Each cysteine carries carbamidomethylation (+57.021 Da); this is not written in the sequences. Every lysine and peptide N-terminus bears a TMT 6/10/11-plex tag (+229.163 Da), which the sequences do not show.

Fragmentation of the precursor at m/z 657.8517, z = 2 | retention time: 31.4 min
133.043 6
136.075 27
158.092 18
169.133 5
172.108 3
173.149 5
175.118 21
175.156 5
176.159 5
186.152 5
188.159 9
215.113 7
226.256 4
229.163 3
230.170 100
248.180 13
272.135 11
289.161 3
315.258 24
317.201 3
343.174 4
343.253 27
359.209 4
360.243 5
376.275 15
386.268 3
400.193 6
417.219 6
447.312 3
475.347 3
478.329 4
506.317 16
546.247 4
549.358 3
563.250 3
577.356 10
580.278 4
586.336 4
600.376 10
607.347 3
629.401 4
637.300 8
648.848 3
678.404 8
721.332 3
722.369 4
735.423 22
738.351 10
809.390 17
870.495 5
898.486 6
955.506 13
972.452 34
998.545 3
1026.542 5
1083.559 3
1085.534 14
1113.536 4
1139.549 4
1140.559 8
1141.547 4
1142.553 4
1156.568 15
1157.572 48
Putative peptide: LYATGYGAGGR
Conf.: almost certain
Other possibilities: n/a
Mods: only the fixed ones
Monoisotopic mass: 1313.6931 Da
Bonds covered: 10 of 10
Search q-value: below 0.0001
Precursor neutral mass: 1313.689 Da
Residues the ladder does not order: none
Labelled peaks: 136.075 [Y immonium] | 158.092 [y1-NH3] | 175.118 [y1] | 215.113 [y2-NH3] | 230.170 [cleaved tag] | 272.135 [y3-NH3] | 289.161 [y3] | 315.258 [a1] | 343.174 [y4-NH3] | 343.253 [b1] | 400.193 [y5-NH3] | 417.219 [y5] | 506.317 [b2] | 549.358 [a3] | 563.250 [y6-NH3] | 577.356 [b3] | 580.278 [y6] | 637.300 [y7] | 648.848 [prec-H2O^2] | 678.404 [b4] | 721.332 [y8-NH3] | 735.423 [b5] | 738.351 [y8] | 809.390 [y9] | 870.495 [a6] | 898.486 [b6] | 955.506 [b7] | 972.452 [y10] | 998.545 [a8] | 1026.542 [b8] | 1083.559 [b9]

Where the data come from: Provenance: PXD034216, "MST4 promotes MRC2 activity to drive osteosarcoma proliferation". Sample origin: Homo sapiens. Conditions of this sample: strain: SaOS-2; material: osteosarcoma cells; tmt mix: MST4 overexpression and empty vector control, three replicates each. Digestion enzyme: trypsin. Measured on Orbitrap Fusion (HCD).